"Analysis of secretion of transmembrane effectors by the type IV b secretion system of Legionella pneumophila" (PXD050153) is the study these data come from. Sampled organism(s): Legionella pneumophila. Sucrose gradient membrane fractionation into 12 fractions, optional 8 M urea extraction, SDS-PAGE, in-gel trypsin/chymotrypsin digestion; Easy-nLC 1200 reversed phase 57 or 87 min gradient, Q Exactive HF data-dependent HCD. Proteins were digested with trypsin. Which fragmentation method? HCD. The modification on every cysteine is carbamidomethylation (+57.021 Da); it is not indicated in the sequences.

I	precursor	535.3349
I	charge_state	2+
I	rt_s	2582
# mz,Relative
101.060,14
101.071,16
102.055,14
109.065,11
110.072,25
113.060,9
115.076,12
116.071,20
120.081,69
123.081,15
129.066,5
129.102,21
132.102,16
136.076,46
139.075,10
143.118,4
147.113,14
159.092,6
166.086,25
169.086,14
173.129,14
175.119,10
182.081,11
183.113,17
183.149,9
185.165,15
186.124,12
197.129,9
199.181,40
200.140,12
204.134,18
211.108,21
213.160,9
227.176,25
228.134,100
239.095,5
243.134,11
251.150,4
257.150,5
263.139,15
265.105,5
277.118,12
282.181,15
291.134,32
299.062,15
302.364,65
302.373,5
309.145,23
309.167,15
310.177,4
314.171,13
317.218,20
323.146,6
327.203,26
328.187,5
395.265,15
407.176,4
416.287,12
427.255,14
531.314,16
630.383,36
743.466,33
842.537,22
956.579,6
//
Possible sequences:
* LNVLVN(deam)VLGK (0.99)
Molecular formula: C49H88N12O14 | Share of listed intensity explained: 35% | Bonds covered: 9 of 9 | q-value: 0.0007 | Measured neutral mass: 1068.655 Da | Stretches of unproven order: none
Ions assigned: y1 147.113, y2 204.134, y3 317.218, y4 416.287, y5 531.314, y6 630.383, y7 743.466, y8 842.537, y9 956.579, b2 228.134, b3 327.203, y1-H2O 129.102, y2-H2O 186.124, b2-NH3 211.108, b3-NH3 310.177, a2 200.140, int. VN(deam)V 314.171, int. LVN(deam) 328.187, int. VLVN(deam) 427.255